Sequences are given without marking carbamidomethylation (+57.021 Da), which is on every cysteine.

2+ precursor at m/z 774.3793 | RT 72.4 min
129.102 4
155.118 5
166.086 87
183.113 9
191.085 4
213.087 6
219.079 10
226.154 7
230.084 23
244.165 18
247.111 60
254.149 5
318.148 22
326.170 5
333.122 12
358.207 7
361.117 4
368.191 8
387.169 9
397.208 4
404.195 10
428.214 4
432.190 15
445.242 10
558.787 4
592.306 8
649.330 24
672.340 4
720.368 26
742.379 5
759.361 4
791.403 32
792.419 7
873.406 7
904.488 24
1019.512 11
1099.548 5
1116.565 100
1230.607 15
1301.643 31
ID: VM[+15.9949]ANPDLAAGFSNPK 0.99
Elemental formula: C67H106N18O22S
Precursor mass error: -0.6 ppm
Intensity explained: 77%
Protein: Protein TIC 40, chloroplastic (CHLRE_12g508000v5, A0A2K3D2S0)
Observed mass: 1546.744 Da
Order not shown by the fragments: V1-M2, P14-K15
Peak labels: 244.165 -> y2, 358.207 -> y3, 445.242 -> y4, 592.306 -> y5, 649.330 -> y6, 720.368 -> y7, 791.403 -> y8, 904.488 -> y9, 1019.512 -> y10, 1116.565 -> y11, 558.787 -> y11++, 1230.607 -> y12, 1301.643 -> y13, 247.111 -> b2, 318.148 -> b3, 432.190 -> b4, 129.102 -> y1-H2O, 226.154 -> y2-H2O, 428.214 -> y4-NH3, 1099.548 -> y11-NH3, 183.113 -> b2-CH4SO, 254.149 -> b3-CH4SO, 368.191 -> b4-CH4SO, 404.195 -> a4, 742.379 -> parent-CH4SO++, 191.085 -> internal M[+15.9949]A-CO, 213.087 -> internal PD, 219.079 -> internal M[+15.9949]A, 326.170 -> internal PDL, 333.122 -> internal M[+15.9949]AN, 397.208 -> internal PDLA

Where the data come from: Sample origin: Chlamydomonas reinhardtii. Digestion was done with trypsin. Mass spectrometer: Orbitrap Fusion.